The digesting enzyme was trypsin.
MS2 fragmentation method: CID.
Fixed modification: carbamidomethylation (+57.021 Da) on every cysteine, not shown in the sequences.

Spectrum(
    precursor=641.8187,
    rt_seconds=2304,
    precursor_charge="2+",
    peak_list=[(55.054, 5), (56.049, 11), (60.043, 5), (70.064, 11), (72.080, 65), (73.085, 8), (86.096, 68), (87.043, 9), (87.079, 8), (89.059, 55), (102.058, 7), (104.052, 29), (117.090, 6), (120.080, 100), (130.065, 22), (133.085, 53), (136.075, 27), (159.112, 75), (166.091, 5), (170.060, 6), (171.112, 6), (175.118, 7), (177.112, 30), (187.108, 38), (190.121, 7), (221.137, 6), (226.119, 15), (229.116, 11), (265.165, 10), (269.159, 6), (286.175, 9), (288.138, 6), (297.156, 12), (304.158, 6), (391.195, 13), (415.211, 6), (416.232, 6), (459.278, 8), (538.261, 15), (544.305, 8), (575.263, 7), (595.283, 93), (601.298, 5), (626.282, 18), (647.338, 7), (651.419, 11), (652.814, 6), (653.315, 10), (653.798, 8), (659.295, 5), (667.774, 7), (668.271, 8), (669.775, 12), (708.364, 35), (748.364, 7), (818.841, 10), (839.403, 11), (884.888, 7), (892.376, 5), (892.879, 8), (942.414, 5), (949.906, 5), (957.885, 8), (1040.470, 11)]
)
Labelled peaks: y1 = 175.118, y2 = 304.158, y3 = 391.195, y4 = 538.261, y5 = 595.283, y6 = 708.364, y7 = 839.403, b3 = 226.119, b4 = 297.156, b6 = 575.263, y9-17 = 1040.470, a4 = 269.159, Imm-S = 60.043, Imm-P = 70.064, Imm-L/I = 86.096, Imm-M = 104.052, Imm-F = 120.080
Sequence: PGAAFMLGFSER 0.99
Modified residues: none; Chemical formula: C58H87N15O16S; Mass error: +4.1 ppm; Matched intensity: 40%; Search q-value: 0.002; Precursor neutral mass: 1281.623 Da